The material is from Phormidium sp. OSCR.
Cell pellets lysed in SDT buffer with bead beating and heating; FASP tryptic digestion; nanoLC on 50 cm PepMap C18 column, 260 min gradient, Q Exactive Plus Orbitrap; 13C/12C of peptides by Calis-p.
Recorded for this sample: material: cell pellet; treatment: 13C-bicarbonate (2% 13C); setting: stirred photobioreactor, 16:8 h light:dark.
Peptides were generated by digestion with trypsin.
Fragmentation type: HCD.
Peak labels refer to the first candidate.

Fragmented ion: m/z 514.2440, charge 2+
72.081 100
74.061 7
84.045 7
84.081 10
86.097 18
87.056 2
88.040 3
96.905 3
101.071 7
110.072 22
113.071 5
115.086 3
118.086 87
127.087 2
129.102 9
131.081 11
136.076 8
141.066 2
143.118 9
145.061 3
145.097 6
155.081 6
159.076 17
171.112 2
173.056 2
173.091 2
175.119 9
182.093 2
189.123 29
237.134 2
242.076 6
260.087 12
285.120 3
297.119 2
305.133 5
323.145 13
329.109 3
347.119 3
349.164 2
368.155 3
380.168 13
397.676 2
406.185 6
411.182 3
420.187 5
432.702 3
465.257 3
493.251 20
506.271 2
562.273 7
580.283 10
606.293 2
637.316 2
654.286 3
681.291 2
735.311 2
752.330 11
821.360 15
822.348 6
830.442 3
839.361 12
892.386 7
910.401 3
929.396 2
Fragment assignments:
72.081  imm. V
118.086  y1
189.123  y2
110.072  imm. H
493.251  b5
86.097  imm. L/I
159.076  SA internal
821.360  b9-H2O
323.145  b3
380.168  b4
839.361  b9
260.087  SGD internal
131.081  SA-CO internal
752.330  b8
580.283  b6
562.273  b6-H2O
892.386  b10-H2O
242.076  SGD-H2O internal
822.348  b9-NH3
305.133  b3-H2O
420.187  b9++
411.182  b9-H2O++
910.401  b10
88.040  imm. D
465.257  a5
347.119  SGDS internal
145.061  SG internal
368.155  b8-NH3++
171.112  y2-H2O
173.056  GD internal
87.056  imm. N
735.311  b8-NH3
141.066  SA-H2O internal
Possible peptides: {"ANHGLSGDSAV": 0.99}
Mods: none
Elemental formula: C41H66N14O17
Precursor mass error: +0.4 ppm
Cleavages seen: 7 of 10
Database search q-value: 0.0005
Residues whose order the peaks leave open: A1-H3, G7-D8